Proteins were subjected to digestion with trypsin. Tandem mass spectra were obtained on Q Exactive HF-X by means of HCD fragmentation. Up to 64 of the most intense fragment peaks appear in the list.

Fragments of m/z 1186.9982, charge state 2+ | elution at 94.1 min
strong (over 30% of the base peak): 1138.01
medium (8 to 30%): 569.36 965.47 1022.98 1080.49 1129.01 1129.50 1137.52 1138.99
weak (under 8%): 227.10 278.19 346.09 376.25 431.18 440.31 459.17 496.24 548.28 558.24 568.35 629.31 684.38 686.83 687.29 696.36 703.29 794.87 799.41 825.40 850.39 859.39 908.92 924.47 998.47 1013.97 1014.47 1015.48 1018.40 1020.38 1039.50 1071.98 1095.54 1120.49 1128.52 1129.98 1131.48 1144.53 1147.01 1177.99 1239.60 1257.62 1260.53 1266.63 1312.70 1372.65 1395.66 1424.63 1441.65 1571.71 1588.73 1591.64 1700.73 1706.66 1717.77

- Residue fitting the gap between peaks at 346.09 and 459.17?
  The gap equals 113.08 and corresponds to leucine or isoleucine (L/I), which has a residue mass of 113.08.

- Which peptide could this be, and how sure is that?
  DDDLVEFS[Phospho]DLESEDDER[Label:13C(6)]PR[Label:13C(6)]
P(correct): 99%

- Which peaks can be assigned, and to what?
  m/z 278.19: y2
m/z 346.09: b3
m/z 431.18: a4
m/z 440.31: y3
m/z 459.17: b4
m/z 558.24: b5
m/z 569.36: y4
m/z 629.31: y10(2+)
m/z 684.38: y5
m/z 686.83: y11(2+)
m/z 687.29: b6
m/z 794.87: y13-98(2+)
m/z 799.41: y6
m/z 859.39: y14-98(2+)
m/z 908.92: y15-98(2+)
m/z 965.47: y16-98(2+)
m/z 998.47: y8-17
m/z 1014.47: y16(2+)
m/z 1015.48: y8
m/z 1018.40: b9-98
m/z 1022.98: y17-98(2+)
m/z 1071.98: y17(2+)
m/z 1080.49: y18-98(2+)
m/z 1120.49: y18-18(2+)
m/z 1129.50: y18(2+)
m/z 1131.48: b10-98
m/z 1138.01: precursor-98(2+)
m/z 1144.53: y9
m/z 1177.99: precursor-18(2+)
m/z 1239.60: y10-18
m/z 1257.62: y10
m/z 1260.53: b11-98
m/z 1372.65: y11
m/z 1441.65: y12-98
m/z 1588.73: y13-98
m/z 1591.64: b14-98
m/z 1706.66: b15-98
m/z 1717.77: y14-98

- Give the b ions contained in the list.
  b3, b4, b5 and b6.

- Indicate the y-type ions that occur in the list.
  y2, y3, y4, y5, y6, y8, y9, y10, y11, y16, y17 and y18.

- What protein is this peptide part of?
  Chromodomain-helicase-DNA-binding protein 8 (CHD8, Q9HCK8), residues 1413 to 1431.

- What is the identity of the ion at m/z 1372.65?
  The signal at m/z 1372.65 is annotated y11: the last 11 residues (DLESEDDERPR), charge 1+.